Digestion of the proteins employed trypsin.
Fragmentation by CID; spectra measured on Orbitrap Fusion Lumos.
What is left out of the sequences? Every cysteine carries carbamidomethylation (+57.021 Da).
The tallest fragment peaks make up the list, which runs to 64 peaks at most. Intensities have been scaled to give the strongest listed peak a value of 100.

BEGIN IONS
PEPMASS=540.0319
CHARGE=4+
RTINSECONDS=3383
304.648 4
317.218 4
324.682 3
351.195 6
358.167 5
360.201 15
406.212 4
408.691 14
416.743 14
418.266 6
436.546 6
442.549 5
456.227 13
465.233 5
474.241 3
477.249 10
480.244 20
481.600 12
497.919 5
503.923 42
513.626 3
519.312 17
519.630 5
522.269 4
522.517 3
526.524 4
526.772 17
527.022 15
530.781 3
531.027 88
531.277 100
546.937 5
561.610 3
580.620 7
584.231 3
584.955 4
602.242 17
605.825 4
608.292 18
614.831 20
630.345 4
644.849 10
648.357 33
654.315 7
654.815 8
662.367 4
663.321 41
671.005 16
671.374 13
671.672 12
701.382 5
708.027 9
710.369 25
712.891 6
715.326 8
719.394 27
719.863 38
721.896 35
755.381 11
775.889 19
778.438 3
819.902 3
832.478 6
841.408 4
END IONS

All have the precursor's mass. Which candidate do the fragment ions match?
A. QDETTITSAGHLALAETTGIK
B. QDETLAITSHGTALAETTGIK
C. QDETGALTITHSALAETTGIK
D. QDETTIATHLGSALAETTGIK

Answer: C

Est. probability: 99%
Assigned peaks: y3 at 317.22, y6++ at 324.68, y7-H2O++ at 351.20, y7++ at 360.20, y8++ at 416.74, y4 at 418.27, y14+++ at 481.60, y5 at 519.31, b6-H2O at 584.23, b6 at 602.24, y12-H2O++ at 605.83, y12++ at 614.83, y6-H2O at 630.35, y6 at 648.36, b13-H2O++ at 654.32, b13-H2O++ isotope at 654.82, y13-H2O++ at 662.37, b13++ at 663.32, y13++ at 671.37, y7-H2O at 701.38, y14-H2O++ at 712.89, b7 at 715.33, y7 at 719.39, b14++ at 719.86, y14++ at 721.90, b15++ at 755.38, y15++ at 778.44, b16++ at 819.90, y8 at 832.48